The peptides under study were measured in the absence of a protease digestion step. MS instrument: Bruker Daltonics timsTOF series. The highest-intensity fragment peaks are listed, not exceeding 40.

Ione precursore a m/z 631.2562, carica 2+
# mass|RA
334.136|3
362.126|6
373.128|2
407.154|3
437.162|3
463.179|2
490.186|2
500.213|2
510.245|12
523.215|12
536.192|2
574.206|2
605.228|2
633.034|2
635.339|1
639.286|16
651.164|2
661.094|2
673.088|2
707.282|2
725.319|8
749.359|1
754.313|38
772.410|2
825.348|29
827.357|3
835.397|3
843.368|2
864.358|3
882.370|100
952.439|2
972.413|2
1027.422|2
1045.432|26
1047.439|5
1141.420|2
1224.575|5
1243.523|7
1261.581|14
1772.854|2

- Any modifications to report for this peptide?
  None.

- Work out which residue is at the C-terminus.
  Arginine (R)

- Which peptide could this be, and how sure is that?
    DTYGADEFMGR [99%]

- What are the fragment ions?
  373.128 int. GADE
407.154 int. YGAD
437.162 b4+
463.179 int. ADEF
490.186 b5-H2O+
510.245 y4+
523.215 y9++
639.286 y5+
754.313 y6+
825.348 y7+
864.358 y8-H2O+
882.370 y8+
1027.422 y9-H2O+
1045.432 y9+

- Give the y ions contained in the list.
  y4, y5, y6, y7, y8 and y9.

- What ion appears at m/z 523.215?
  You are looking at y9++ at m/z 523.215, which corresponds to the last 9 residues (YGADEFMGR), charge 2+.

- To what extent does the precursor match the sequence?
  Error -8.1 ppm vs. calculated m/z 631.2613.